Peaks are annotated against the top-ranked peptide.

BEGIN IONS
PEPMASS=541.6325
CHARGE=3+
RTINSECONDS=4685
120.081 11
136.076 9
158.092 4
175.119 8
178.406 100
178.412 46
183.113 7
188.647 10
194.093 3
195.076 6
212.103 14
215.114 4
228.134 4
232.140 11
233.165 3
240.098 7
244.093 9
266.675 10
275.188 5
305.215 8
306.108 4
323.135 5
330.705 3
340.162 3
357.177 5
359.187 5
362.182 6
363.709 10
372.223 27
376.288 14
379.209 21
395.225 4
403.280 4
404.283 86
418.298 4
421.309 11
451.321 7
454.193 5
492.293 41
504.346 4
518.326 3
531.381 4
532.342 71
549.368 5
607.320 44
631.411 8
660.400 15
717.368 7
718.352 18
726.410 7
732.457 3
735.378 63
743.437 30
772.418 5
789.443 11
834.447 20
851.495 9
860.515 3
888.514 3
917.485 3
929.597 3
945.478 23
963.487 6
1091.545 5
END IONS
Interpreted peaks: y1 (175.119), y2 (232.140), y3 (379.209), y4 (492.293), y5 (607.320), y6 (735.378), y7 (834.447), y8 (963.487), y9 (1091.545), b1 (404.283), b2 (532.342), b3 (660.400), b4 (789.443), b5 (888.514), y1-NH3 (158.092), y2-NH3 (215.114), y3-NH3 (362.182), y6-H2O (717.368), y6-NH3 (718.352), y6-H2O^2 (359.187), y8-H2O (945.478), b4-NH3 (772.418), a1 (376.288), a2 (504.346), a5 (860.515), VQ internal (228.134), QD internal (244.093), QT(+27.99)V internal (357.177), F immonium (120.081), intact tag (305.215)
Interpretation: (+304.21)-VQQT(+27.99)VQDLFGR (prob. 90%)
Modified residues: a TMTpro tag on the N-terminus and formylation on T4
Error: +0.5 ppm
Share of listed intensity explained: 58%
Cleavages seen: 10 of 10
Stretches of unproven order: none

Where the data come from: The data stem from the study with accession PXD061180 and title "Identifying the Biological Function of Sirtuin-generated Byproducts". The sample was obtained from Homo sapiens. The study asks whether O-acetyl-ADP-ribose, a byproduct of sirtuin deacetylation, and related metabolites bind proteins. HCT116 cell lysates were treated with water or each metabolite, heated over a temperature gradient, and the soluble proteome was quantified in one TMTpro multiplex using a proteome integral solubility (PISA) assay. The runs are basic reversed-phase fractions of that single multiplex. Conditions of this sample: strain: HCT116; material: cell lysate; extract: soluble fraction after 48-58 °C heat gradient; multiplexed treatments: water control, O-acetyl-ADP-ribose, ADP-ribose, nicotinamide, NAD, AMP (1 mM each). Peptides were produced with trypsin as the protease. Fragmentation was carried out by HCD, with Orbitrap Fusion Lumos as the instrument.